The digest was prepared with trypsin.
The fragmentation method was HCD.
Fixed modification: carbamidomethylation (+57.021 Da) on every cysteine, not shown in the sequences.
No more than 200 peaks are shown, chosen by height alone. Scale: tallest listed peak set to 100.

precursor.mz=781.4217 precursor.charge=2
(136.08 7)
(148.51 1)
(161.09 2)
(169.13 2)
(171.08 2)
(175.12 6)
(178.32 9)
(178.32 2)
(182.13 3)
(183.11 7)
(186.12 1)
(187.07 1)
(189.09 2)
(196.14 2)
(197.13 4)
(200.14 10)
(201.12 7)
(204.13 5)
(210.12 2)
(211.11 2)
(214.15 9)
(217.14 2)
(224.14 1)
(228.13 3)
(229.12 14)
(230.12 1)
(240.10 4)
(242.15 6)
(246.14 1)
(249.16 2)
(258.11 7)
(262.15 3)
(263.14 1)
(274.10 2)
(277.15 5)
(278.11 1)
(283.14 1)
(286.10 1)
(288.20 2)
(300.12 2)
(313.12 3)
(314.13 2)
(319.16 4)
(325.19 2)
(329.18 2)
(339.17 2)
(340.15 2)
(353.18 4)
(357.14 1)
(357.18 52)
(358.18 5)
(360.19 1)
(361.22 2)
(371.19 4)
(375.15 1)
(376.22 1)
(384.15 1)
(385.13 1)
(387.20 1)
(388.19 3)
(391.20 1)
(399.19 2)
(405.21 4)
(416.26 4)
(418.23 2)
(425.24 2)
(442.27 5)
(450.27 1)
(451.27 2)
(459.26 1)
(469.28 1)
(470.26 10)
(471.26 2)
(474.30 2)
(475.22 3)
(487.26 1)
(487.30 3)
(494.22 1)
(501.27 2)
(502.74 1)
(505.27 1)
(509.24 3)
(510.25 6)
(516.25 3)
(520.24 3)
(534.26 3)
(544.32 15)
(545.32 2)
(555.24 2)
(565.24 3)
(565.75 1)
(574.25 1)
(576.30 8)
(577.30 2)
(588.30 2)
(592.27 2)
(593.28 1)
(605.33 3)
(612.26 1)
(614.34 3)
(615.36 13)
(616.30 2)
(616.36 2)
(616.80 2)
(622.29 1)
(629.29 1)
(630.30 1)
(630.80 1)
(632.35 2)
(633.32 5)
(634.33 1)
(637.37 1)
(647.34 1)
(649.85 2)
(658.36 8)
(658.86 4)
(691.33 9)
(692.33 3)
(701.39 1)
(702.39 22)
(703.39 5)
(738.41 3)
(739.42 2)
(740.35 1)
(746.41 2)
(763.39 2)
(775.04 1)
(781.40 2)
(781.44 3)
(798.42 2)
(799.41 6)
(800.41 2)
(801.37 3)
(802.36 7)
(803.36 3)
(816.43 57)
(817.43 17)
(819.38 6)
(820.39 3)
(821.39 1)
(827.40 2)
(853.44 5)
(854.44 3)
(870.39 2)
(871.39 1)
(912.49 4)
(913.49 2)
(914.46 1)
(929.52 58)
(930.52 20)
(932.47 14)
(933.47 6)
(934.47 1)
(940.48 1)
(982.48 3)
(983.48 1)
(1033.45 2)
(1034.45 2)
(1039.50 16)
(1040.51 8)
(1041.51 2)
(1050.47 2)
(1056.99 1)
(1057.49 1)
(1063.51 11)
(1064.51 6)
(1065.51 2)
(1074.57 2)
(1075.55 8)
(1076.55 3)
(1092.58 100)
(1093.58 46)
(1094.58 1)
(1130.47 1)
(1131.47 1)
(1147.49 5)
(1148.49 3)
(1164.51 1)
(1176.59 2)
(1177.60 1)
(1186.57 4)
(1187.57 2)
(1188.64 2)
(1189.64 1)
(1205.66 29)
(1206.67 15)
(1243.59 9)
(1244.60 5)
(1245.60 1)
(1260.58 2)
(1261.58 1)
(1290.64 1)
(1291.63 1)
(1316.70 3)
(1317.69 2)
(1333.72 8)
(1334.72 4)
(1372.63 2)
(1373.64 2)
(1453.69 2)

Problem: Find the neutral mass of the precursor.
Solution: 1560.829 Da. Working: subtract the proton mass 1.00728 from the m/z, then multiply by 2.

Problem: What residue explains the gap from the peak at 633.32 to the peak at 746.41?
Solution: The gap equals 113.09 and corresponds to leucine or isoleucine (L/I), which has a residue mass of 113.08.

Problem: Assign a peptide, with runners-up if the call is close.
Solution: VEQIYLNSAGAQLR 99%

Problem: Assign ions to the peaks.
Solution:
  1092.58 y10
  929.52 y9
  816.43 y8
  357.18 b3
  1093.58 y10 isotope
  1205.66 y11
  702.39 y7
  930.52 y9 isotope
  817.43 y8 isotope
  544.32 y5
  1206.67 y11 isotope
  229.12 b2
  615.36 y6
  470.26 b4
  214.15 internal QI-CO
  658.36 y12-H2O++
  1333.72 y12
  258.11 internal EQ
  201.12 a2
  136.08 Y immonium
  799.41 y8-NH3
  242.15 internal QI
  175.12 y1
  633.32 b5
  442.27 a4
  358.18 b3 isotope
  703.39 y7 isotope
  277.15 internal IY
  658.86 y12-H2O++ isotope
  1334.72 y12 isotope
  353.18 internal EQI-H2O
  912.49 y9-NH3
  371.19 internal EQI
  416.26 y3
  405.21 internal QIY
  240.10 internal EQ-H2O
  1316.70 y12-NH3
  487.30 y4
  534.26 internal EQIY
  605.33 a5
  616.30 b5-NH3
  288.20 y2
  545.32 y5 isotope
  616.36 y6 isotope
  339.17 b3-H2O
  329.18 a3
  211.11 b2-H2O
  1074.57 y10-H2O
  913.49 y9-NH3 isotope
  249.16 internal IY-CO
  798.42 y8-H2O
  800.41 y8-NH3 isotope
  746.41 b6
  340.15 b3-NH3
  1188.64 y11-NH3
  471.26 b4 isotope
  1317.69 y12-NH3 isotope
  1094.58 y10 2nd isotope
  391.20 internal YLN
  469.28 y4-H2O
  1189.64 y11-NH3 isotope
  634.33 b5 isotope
  230.12 b2 isotope
Further peaks fit a co-eluting peptide: QVETDGKEYNIMLQDGTVDGK/3 at m/z 780.71, with y2 204.13, b2 228.13, y3 319.16, y4 418.23, y6 576.30, y7 691.33, y8 819.38, y9 932.47, b9 1050.47, y10 1063.51, b10 1164.51, y11 1176.59, y12 1290.64, y13 1453.69